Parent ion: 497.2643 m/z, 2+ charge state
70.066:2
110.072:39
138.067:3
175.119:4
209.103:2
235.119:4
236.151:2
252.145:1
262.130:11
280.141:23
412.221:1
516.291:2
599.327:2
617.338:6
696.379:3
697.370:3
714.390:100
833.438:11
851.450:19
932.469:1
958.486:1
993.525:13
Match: AAHPTNVQR - secure, 99%
Elemental formula: C41H68N16O13 | Theoretical neutral mass: 992.5152 Da | Explained intensity: 97% | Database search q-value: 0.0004 | From protein: Catenin beta-1 (CTNNB1, P35222) | Residues: 116-124 | Neutral mass: 992.514 Da
Fragment ions: {"y1": 175.12, "y4": 516.29, "y5": 617.34, "y6": 714.39, "y7": 851.45, "b3": 280.14, "y5-H2O": 599.33, "y6-H2O": 696.38, "y6-NH3": 697.37, "y7-H2O": 833.44, "b3-H2O": 262.13, "a3": 252.15, "precursor": 993.53, "int AH": 209.10, "int HP": 235.12, "int PTNV": 412.22, "immonium P": 70.07, "immonium H": 110.07}

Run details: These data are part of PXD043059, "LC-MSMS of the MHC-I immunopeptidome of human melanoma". This one is from Homo sapiens. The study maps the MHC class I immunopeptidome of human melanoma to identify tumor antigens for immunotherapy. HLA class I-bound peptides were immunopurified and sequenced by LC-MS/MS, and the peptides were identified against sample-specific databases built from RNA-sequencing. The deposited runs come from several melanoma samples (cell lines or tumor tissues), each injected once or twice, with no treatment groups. Sample conditions: extract: MHC class I immunoprecipitated peptides. A protease was not used on the sample before the peptides were measured. Analysis was carried out on orbitrap.